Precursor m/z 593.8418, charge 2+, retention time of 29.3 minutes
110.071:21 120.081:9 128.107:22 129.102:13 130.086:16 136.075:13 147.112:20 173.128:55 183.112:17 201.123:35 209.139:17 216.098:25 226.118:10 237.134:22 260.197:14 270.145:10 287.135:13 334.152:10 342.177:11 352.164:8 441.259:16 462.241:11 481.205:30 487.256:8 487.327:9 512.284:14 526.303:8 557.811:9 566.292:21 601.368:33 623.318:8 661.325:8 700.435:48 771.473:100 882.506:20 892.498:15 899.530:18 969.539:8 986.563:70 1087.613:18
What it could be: {"VTSQAVNNLIK": "99%"}
Chemical formula: C51H91N15O17
Calculated monoisotopic mass: 1185.6717 Da
Mass error: -2.3 ppm
Explained intensity: 67%
Source protein: Ribonuclease P/MRP protein subunit RPP1 (RPP1, P38786)
Location: 18-28
Order taken from the database: N8-L9
Assigned peaks: 129.102 = y1-H2O | 130.086 = y1-NH3 | 147.112 = y1 | 173.128 = a2 | 183.112 = b2-H2O | 201.123 = b2 | 216.098 = internal-SQ | 260.197 = y2 | 270.145 = b3-H2O | 287.135 = internal-SQA | 342.177 = internal-NNL | 487.256 = b5 | 487.327 = y4 | 601.368 = y5 | 700.435 = y6 | 771.473 = y7 | 882.506 = y8-NH3 | 899.530 = y8 | 969.539 = y9-NH3 | 986.563 = y9 | 1087.613 = y10

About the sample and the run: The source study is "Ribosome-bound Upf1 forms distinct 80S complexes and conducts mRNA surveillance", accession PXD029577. Sample: Saccharomyces cerevisiae. Recorded for this sample: method: Orbitrap Fusion Lumos, C-terminal FLAG tag dataset. The protein sample was treated with trypsin for digestion.